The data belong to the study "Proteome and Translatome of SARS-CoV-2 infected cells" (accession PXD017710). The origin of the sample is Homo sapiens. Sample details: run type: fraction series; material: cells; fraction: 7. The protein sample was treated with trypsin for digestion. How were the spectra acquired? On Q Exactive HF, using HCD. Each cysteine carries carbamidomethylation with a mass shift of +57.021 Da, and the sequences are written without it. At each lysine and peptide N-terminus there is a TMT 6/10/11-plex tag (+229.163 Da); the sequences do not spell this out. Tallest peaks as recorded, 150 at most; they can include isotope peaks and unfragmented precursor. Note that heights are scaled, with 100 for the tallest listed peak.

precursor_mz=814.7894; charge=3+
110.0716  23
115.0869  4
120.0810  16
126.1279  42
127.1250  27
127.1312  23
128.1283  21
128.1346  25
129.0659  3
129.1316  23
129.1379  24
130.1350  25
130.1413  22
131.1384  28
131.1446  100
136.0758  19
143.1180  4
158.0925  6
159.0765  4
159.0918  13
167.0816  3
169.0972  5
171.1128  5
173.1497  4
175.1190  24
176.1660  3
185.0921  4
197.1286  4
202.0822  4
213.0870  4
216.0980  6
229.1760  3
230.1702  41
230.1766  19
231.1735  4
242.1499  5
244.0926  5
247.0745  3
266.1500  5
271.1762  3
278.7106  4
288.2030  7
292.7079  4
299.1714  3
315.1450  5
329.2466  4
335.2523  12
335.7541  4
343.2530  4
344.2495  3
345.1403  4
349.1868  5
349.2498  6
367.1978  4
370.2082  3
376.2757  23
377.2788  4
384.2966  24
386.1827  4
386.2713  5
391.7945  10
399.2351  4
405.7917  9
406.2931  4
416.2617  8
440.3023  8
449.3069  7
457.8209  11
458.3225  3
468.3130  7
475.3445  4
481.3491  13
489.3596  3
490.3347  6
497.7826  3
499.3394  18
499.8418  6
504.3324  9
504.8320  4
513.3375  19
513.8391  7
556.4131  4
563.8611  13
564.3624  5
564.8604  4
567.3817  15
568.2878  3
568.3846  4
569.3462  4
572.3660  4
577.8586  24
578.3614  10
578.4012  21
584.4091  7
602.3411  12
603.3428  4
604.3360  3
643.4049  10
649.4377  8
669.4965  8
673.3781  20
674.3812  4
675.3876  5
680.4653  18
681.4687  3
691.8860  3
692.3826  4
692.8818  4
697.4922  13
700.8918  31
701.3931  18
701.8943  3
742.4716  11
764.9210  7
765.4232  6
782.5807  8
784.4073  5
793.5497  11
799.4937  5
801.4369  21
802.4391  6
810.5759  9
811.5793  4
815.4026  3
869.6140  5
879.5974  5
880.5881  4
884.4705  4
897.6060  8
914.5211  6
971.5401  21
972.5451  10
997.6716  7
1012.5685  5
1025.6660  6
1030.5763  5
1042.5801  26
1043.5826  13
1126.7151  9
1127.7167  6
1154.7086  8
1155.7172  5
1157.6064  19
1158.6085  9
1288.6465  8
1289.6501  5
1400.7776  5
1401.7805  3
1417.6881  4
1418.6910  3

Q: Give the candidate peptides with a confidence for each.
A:
1) RVVLLSQEMDAGLQAWQLR, very strong, 99%

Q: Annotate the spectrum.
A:
  126.1279 reporter
  127.1250 reporter
  127.1312 reporter
  128.1283 reporter
  128.1346 reporter
  129.0659 AG internal
  129.1316 reporter
  129.1379 reporter
  130.1350 reporter
  130.1413 reporter
  131.1384 reporter
  131.1446 reporter
  143.1180 GL-CO internal
  158.0925 y1-NH3
  159.0918 imm. W
  171.1128 GL internal
  175.1190 y1
  216.0980 SQ internal
  230.1702 tag ion
  231.1735 tag ion+i
  242.1499 LQ internal
  244.0926 DAG internal
  247.0745 MD internal
  271.1762 y2-NH3
  288.2030 y2
  292.7079 b3(2+)
  299.1714 GLQ internal
  315.1450 WQ internal
  345.1403 SQE internal
  349.2498 b4(2+)
  370.2082 AGLQ internal
  386.1827 QAW internal
  386.2713 b1
  399.2351 y3-NH3
  405.7917 b5(2+)
  406.2931 b5(2+)+i
  416.2617 y3
  440.3023 b6-H2O(2+)
  449.3069 b6(2+)
  468.3130 b2-NH3
  504.3324 b7-H2O(2+)
  504.8320 b7-H2O(2+)+i
  513.3375 b7(2+)
  513.8391 b7(2+)+i
  556.4131 a3
  567.3817 b3-NH3
  568.3846 b3-NH3+i
  569.3462 b8-NH3(2+)
  577.8586 b8(2+)
  578.3614 b8(2+)+i
  584.4091 b3
  602.3411 y4
  603.3428 y4+i
  669.4965 a4
  673.3781 y5
  674.3812 y5+i
  680.4653 b4-NH3
  681.4687 b4-NH3+i
  691.8860 b10-H2O(2+)
  692.3826 b10-NH3(2+)
  692.8818 b10-NH3(2+)+i
  697.4922 b4
  700.8918 b10(2+)
  701.3931 b10(2+)+i
  701.8943 b10(2+)+2i
  764.9210 b12(2+)
  765.4232 b12(2+)+i
  782.5807 a5
  784.4073 y6-NH3
  793.5497 b5-NH3
  801.4369 y6
  802.4391 y6+i
  810.5759 b5
  811.5793 b5+i
  869.6140 a6
  879.5974 b6-H2O
  880.5881 b6-NH3
  897.6060 b6
  914.5211 y7
  971.5401 y8
  972.5451 y8+i
  997.6716 a7
  1025.6660 b7
  1042.5801 y9
  1043.5826 y9+i
  1126.7151 a8
  1127.7167 a8+i
  1154.7086 b8
  1155.7172 b8+i
  1157.6064 y10
  1158.6085 y10+i
  1288.6465 y11
  1289.6501 y11+i
  1400.7776 b10
  1401.7805 b10+i
  1417.6881 y12
  1418.6910 y12+i

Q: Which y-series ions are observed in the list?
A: y1, y2, y3, y4, y5, y6, y7, y8, y9, y10, y11 and y12.

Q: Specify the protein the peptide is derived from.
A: Large ribosomal subunit protein mL52 (MRPL52, Q86TS9), residues 76 to 94.

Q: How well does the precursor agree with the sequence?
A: With a calculated m/z of 814.7878, the error comes to +2.0 ppm.